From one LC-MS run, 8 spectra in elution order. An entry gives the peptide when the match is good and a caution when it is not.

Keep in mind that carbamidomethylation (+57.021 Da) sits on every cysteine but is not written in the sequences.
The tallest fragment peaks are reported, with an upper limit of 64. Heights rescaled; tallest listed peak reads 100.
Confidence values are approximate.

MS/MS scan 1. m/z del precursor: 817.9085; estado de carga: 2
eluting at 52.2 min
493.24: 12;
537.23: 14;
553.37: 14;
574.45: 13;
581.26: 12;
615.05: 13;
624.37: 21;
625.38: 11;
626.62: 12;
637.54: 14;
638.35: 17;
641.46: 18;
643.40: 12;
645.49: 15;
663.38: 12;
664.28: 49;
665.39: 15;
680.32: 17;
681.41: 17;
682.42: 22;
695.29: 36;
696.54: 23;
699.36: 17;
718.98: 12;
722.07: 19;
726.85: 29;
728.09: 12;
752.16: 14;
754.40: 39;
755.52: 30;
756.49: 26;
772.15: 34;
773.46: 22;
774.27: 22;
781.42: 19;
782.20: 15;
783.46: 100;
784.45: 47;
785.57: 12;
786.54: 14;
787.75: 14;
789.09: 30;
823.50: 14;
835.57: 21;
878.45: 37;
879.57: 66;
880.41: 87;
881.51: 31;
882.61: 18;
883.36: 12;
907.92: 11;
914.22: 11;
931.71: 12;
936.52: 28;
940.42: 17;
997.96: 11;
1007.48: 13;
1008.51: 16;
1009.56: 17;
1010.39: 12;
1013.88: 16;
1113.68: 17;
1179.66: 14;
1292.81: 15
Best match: DAGVLNEIQASGAYAR
Est. probability: 90%
Intensity explained: 16%
Source protein: Retrotransposon hot spot (RHS) protein (TCDM_09676, V5BE07)
Organism: Trypanosoma cruzi
Residues the ladder does not order: D1-V4, N6-E7, G12-R16
Annotation:
493.24: 12 (unassigned);
537.23: 14 (y5);
553.37: 14 (b6-NH3);
574.45: 13 (unassigned);
581.26: 12 (unassigned);
615.05: 13 (unassigned);
624.37: 21 (y6);
625.38: 11 (y6 M+1);
626.62: 12 (unassigned);
637.54: 14 (unassigned);
638.35: 17 (unassigned);
641.46: 18 (unassigned);
643.40: 12 (unassigned);
645.49: 15 (unassigned);
663.38: 12 (unassigned);
664.28: 49 (unassigned);
665.39: 15 (unassigned);
680.32: 17 (unassigned);
681.41: 17 (unassigned);
682.42: 22 (b7-NH3);
695.29: 36 (y7);
696.54: 23 (unassigned);
699.36: 17 (b7);
718.98: 12 (unassigned);
722.07: 19 (unassigned);
726.85: 29 (unassigned);
728.09: 12 (unassigned);
752.16: 14 (unassigned);
754.40: 39 (unassigned);
755.52: 30 (unassigned);
756.49: 26 (unassigned);
772.15: 34 (unassigned);
773.46: 22 (unassigned);
774.27: 22 (unassigned);
781.42: 19 (unassigned);
782.20: 15 (unassigned);
783.46: 100 (unassigned);
784.45: 47 (unassigned);
785.57: 12 (unassigned);
786.54: 14 (unassigned);
787.75: 14 (unassigned);
789.09: 30 (unassigned);
823.50: 14 (y8);
835.57: 21 (unassigned);
878.45: 37 (unassigned);
879.57: 66 (unassigned);
880.41: 87 (unassigned);
881.51: 31 (unassigned);
882.61: 18 (unassigned);
883.36: 12 (unassigned);
907.92: 11 (unassigned);
914.22: 11 (unassigned);
931.71: 12 (unassigned);
936.52: 28 (y9);
940.42: 17 (b9);
997.96: 11 (unassigned);
1007.48: 13 (unassigned);
1008.51: 16 (unassigned);
1009.56: 17 (unassigned);
1010.39: 12 (unassigned);
1013.88: 16 (unassigned);
1113.68: 17 (unassigned);
1179.66: 14 (y11);
1292.81: 15 (y12)

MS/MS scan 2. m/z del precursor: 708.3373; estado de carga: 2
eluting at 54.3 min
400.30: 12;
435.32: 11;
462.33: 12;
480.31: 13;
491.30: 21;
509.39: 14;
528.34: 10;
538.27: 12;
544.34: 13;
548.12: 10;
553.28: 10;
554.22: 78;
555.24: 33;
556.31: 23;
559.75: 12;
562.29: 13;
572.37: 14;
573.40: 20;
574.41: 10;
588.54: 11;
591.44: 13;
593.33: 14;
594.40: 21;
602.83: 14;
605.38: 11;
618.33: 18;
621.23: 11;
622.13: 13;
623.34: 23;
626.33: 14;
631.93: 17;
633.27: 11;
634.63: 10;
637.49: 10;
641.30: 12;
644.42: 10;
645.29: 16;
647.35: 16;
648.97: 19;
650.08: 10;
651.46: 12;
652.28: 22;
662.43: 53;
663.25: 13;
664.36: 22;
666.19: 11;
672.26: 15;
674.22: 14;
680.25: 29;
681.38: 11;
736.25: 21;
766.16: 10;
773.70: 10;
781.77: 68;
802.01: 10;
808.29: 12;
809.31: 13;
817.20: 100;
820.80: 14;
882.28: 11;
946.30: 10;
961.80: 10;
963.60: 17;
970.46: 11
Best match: unassigned

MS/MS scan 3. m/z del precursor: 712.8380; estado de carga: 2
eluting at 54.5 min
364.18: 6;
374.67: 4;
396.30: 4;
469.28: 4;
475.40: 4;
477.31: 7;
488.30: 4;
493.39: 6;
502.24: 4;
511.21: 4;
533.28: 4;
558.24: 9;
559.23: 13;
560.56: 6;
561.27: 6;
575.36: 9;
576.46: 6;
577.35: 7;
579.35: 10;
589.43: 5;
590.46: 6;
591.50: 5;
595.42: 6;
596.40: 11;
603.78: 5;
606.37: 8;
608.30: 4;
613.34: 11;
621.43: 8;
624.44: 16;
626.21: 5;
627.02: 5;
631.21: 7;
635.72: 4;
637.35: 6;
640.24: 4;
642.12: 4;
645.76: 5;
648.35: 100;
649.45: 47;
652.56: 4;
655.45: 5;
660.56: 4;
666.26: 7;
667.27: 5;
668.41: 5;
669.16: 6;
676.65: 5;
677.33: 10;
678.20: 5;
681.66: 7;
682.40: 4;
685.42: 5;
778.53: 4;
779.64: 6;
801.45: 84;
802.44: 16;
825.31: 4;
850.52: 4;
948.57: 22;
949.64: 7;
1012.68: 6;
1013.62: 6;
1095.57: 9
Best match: LSEFFPDGDELR
Est. probability: 65%
Lower-ranked matches: other (35%)
Annotation:
364.18: 6 (unassigned);
374.67: 4 (unassigned);
396.30: 4 (unassigned);
469.28: 4 (unassigned);
475.40: 4 (unassigned);
477.31: 7 (b4);
488.30: 4 (unassigned);
493.39: 6 (unassigned);
502.24: 4 (unassigned);
511.21: 4 (unassigned);
533.28: 4 (unassigned);
558.24: 9 (unassigned);
559.23: 13 (unassigned);
560.56: 6 (unassigned);
561.27: 6 (unassigned);
575.36: 9 (unassigned);
576.46: 6 (unassigned);
577.35: 7 (unassigned);
579.35: 10 (unassigned);
589.43: 5 (y5);
590.46: 6 (unassigned);
591.50: 5 (unassigned);
595.42: 6 (unassigned);
596.40: 11 (a5);
603.78: 5 (unassigned);
606.37: 8 (b5-H2O);
608.30: 4 (unassigned);
613.34: 11 (unassigned);
621.43: 8 (unassigned);
624.44: 16 (b5);
626.21: 5 (unassigned);
627.02: 5 (unassigned);
631.21: 7 (unassigned);
635.72: 4 (unassigned);
637.35: 6 (unassigned);
640.24: 4 (unassigned);
642.12: 4 (unassigned);
645.76: 5 (unassigned);
648.35: 100 (unassigned);
649.45: 47 (unassigned);
652.56: 4 (unassigned);
655.45: 5 (unassigned);
660.56: 4 (unassigned);
666.26: 7 (unassigned);
667.27: 5 (unassigned);
668.41: 5 (unassigned);
669.16: 6 (unassigned);
676.65: 5 (unassigned);
677.33: 10 (unassigned);
678.20: 5 (unassigned);
681.66: 7 (unassigned);
682.40: 4 (unassigned);
685.42: 5 (unassigned);
778.53: 4 (unassigned);
779.64: 6 (unassigned);
801.45: 84 (y7);
802.44: 16 (y7 M+1);
825.31: 4 (unassigned);
850.52: 4 (unassigned);
948.57: 22 (y8);
949.64: 7 (y8 M+1);
1012.68: 6 (unassigned);
1013.62: 6 (unassigned);
1095.57: 9 (y9)

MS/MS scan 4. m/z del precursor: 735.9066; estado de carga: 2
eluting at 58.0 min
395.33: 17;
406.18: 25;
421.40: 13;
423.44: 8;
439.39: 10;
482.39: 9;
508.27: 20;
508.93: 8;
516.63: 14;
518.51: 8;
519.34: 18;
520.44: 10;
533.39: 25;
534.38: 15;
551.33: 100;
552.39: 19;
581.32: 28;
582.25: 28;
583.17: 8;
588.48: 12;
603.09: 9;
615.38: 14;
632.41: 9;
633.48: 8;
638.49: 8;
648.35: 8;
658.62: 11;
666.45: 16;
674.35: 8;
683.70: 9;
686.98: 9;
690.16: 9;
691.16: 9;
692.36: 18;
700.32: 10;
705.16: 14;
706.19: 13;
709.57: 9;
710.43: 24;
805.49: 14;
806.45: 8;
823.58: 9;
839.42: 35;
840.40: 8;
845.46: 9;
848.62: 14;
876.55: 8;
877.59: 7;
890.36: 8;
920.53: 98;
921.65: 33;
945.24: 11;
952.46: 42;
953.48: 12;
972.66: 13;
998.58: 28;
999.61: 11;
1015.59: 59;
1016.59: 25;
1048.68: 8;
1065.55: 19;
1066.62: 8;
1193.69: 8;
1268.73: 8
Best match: [Gln->pyro-Glu]-QLLTPLRDQFTR
Est. probability: 70%
Lower-ranked matches: other (30%)
Annotation:
395.33: 17 (unassigned);
406.18: 25 (y3-NH3);
421.40: 13 (b4-H2O);
423.44: 8 (y3);
439.39: 10 (b4);
482.39: 9 (unassigned);
508.27: 20 (unassigned);
508.93: 8 (unassigned);
516.63: 14 (unassigned);
518.51: 8 (b5-H2O);
519.34: 18 (b5-NH3);
520.44: 10 (unassigned);
533.39: 25 (y4-H2O);
534.38: 15 (unassigned);
551.33: 100 (y4);
552.39: 19 (y4 M+1);
581.32: 28 (unassigned);
582.25: 28 (unassigned);
583.17: 8 (unassigned);
588.48: 12 (unassigned);
603.09: 9 (unassigned);
615.38: 14 (unassigned);
632.41: 9 (b6-NH3);
633.48: 8 (unassigned);
638.49: 8 (unassigned);
648.35: 8 (y5-H2O);
658.62: 11 (unassigned);
666.45: 16 (y5);
674.35: 8 (unassigned);
683.70: 9 (unassigned);
686.98: 9 (unassigned);
690.16: 9 (unassigned);
691.16: 9 (unassigned);
692.36: 18 (unassigned);
700.32: 10 (unassigned);
705.16: 14 (unassigned);
706.19: 13 (unassigned);
709.57: 9 (unassigned);
710.43: 24 (unassigned);
805.49: 14 (b7);
806.45: 8 (b7 M+1);
823.58: 9 (unassigned);
839.42: 35 (unassigned);
840.40: 8 (unassigned);
845.46: 9 (unassigned);
848.62: 14 (unassigned);
876.55: 8 (unassigned);
877.59: 7 (unassigned);
890.36: 8 (unassigned);
920.53: 98 (b8);
921.65: 33 (b8 M+1);
945.24: 11 (unassigned);
952.46: 42 (unassigned);
953.48: 12 (unassigned);
972.66: 13 (unassigned);
998.58: 28 (unassigned);
999.61: 11 (unassigned);
1015.59: 59 (y8-NH3);
1016.59: 25 (y8-NH3 M+1);
1048.68: 8 (b9);
1065.55: 19 (unassigned);
1066.62: 8 (unassigned);
1193.69: 8 (unassigned);
1268.73: 8 (unassigned)

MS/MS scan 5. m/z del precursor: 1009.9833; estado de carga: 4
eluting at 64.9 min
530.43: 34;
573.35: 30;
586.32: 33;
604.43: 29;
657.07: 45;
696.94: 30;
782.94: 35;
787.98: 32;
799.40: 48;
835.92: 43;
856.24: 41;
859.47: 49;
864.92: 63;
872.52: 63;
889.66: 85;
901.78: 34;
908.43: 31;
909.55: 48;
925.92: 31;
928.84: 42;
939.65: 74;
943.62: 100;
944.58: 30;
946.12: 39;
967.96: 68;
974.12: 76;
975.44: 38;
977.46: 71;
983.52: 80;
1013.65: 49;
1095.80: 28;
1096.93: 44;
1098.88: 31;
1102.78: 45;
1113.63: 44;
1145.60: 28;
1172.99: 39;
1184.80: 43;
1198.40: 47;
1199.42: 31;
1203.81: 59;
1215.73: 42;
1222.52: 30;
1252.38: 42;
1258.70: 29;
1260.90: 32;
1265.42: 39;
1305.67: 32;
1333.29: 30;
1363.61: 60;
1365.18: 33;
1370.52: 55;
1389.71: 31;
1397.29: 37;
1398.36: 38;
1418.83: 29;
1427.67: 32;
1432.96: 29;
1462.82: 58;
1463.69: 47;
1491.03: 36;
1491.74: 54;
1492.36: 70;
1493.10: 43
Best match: no confident match

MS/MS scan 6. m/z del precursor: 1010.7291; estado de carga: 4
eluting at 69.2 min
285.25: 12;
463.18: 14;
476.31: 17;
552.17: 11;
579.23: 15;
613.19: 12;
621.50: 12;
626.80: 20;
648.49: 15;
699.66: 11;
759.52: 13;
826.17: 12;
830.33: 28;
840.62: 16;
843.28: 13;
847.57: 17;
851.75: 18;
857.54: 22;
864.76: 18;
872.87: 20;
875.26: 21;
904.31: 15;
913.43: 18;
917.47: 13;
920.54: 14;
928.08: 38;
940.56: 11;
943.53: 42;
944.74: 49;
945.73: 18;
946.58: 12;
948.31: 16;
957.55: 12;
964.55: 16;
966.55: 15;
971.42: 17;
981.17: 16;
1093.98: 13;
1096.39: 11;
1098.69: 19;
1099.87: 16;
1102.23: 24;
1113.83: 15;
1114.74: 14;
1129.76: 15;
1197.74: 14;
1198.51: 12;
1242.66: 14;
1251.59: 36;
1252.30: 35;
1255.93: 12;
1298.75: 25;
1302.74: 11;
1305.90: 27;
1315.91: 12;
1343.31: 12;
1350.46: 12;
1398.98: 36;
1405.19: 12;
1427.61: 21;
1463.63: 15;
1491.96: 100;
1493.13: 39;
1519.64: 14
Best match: no reliable match

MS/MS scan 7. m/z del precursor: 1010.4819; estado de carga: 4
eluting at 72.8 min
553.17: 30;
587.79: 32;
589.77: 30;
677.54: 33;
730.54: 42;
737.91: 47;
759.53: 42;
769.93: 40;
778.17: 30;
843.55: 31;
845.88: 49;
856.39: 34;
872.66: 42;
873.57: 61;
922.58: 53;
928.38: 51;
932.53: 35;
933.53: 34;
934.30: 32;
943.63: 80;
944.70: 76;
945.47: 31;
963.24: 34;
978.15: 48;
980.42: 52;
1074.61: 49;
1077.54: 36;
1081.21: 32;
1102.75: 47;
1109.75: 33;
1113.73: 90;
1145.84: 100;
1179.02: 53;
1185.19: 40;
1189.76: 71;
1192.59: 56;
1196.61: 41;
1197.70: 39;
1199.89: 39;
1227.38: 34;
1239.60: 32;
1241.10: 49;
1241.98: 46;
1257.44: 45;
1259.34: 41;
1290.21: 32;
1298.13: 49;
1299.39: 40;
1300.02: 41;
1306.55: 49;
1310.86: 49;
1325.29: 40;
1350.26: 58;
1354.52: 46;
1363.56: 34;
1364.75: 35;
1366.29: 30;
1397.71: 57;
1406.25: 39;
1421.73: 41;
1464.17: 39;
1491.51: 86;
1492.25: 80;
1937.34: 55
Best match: unassigned

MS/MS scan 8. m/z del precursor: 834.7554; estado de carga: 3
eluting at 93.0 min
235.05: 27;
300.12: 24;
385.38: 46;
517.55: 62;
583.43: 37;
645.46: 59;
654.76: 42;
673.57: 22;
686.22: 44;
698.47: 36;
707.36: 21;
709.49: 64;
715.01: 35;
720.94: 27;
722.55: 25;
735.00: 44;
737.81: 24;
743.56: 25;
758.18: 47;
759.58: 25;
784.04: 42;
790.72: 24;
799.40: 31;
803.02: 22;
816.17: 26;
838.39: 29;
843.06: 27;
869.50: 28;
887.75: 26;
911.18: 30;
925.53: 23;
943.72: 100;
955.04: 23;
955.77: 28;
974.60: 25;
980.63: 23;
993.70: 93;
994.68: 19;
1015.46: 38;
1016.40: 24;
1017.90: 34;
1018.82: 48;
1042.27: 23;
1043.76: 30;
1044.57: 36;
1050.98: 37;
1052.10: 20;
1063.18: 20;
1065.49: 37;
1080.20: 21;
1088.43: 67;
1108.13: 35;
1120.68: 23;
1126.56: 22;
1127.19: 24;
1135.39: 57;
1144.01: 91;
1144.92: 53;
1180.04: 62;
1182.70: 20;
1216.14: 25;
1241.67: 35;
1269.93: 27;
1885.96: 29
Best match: no peptide assigned

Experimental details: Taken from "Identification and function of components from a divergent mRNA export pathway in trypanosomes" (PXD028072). The sample originates from Trypanosoma cruzi Dm28c. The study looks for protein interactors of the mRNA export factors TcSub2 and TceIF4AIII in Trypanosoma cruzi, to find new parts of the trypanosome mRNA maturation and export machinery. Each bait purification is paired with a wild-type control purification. Affinity-purified proteins were run into 4–12% NuPAGE gel, silver-stained, excised and digested in-gel with trypsin; peptides were analysed by nano LC-MS/MS on C18 with an Orbitrap (data-dependent CID). Sample conditions: strain: Dm28c; genotype: wild type. Protease: trypsin. Data were collected on LTQ Orbitrap XL ETD. The fragment scans are low resolution (about ±0.5 m/z).